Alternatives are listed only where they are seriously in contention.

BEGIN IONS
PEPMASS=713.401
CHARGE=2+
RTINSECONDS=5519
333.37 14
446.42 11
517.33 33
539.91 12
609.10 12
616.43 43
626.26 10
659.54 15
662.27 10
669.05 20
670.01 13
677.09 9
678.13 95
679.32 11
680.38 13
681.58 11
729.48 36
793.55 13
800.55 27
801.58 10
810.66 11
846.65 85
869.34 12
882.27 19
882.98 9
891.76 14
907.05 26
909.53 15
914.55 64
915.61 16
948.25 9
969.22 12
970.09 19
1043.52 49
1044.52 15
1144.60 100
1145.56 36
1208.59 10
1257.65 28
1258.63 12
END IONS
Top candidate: APITENAIVALDAK
Confidence in the match: 0.99
Calculated monoisotopic mass: 1424.7875 Da | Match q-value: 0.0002 | Protein's organism: Drosophila melanogaster | Neutral mass: 1424.787 Da
What each peak is: 446.42: y4, 517.33: y5, 616.43: y6, 729.48: y7, 800.55: y8, 914.55: y9, 1043.52: y10, 1144.60: y11, 1257.65: y12, 678.13: y13++, 626.26: b6, 909.53: b9, 1208.59: b12, 669.05: y13-H2O++, 680.38: b7-NH3, 801.58: y8 iso1, 915.61: y9 iso1, 1044.52: y10 iso1, 1145.56: y11 iso1, 1258.63: y12 iso1

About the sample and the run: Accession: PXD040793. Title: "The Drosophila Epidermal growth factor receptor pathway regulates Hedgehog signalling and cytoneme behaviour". This one is from Drosophila melanogaster. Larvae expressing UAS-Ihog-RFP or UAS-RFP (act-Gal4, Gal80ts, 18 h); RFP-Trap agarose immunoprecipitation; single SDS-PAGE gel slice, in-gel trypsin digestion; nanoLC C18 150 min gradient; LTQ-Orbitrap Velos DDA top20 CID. Experimental condition: material: whole larvae; genotype: act-Gal4, Gal80ts > UAS-Ihog-RFP; treatment: RFP-Trap pull-down of Ihog-RFP; time: 18 h transgene expression; extract: RFP-Trap immunoprecipitate. The protein sample was treated with trypsin for digestion. The fragmentation method was CID, and the measurements were made on LTQ Orbitrap Velos. Fragment m/z values are accurate only to about 0.5.